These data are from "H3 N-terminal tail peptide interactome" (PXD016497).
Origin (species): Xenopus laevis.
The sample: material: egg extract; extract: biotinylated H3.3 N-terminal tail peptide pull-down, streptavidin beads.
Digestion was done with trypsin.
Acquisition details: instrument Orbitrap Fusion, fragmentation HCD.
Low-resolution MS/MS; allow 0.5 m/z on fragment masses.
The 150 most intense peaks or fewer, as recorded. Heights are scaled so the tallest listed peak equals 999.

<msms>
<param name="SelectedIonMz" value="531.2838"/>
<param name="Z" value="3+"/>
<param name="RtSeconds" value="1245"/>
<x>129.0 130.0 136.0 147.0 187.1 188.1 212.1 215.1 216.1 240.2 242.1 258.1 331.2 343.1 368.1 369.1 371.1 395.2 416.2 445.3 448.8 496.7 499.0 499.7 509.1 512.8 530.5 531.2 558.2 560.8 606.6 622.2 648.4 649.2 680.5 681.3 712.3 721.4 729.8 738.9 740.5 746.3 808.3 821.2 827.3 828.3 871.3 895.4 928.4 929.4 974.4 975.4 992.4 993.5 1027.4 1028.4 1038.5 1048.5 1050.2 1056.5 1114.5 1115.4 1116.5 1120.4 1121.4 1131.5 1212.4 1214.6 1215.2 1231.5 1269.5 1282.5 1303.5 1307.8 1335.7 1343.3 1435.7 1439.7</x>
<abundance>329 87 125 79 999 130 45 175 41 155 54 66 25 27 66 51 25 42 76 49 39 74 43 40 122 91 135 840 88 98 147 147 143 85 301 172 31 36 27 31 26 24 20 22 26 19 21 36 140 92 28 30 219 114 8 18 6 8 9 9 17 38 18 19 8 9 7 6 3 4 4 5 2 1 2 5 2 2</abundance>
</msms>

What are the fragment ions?
147.0 -> y1, 395.2 -> y3, 509.1 -> y4, 622.2 -> y5, 721.4 -> y6, 808.3 -> y7, 895.4 -> y8, 992.4 -> y9, 496.7 -> y9++, 560.8 -> y10++, 746.3 -> y13++, 215.1 -> b2, 343.1 -> b3, 871.3 -> b8, 129.0 -> y1-H2O, 974.4 -> y9-H2O, 975.4 -> y9-NH3, 680.5 -> y12-H2O++, 187.1 -> a2, 993.5 -> y9 M+1

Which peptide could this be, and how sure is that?
TLQEKPSSVLNM[+15.9949]TK - 99%

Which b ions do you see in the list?
b2, b3 and b8.

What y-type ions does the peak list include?
y1, y3, y4, y5, y6, y7, y8, y9, y10 and y13.

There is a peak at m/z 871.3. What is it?
m/z 871.3 is assigned as b8, that is, the first 8 residues (TLQEKPSS), charge 1+.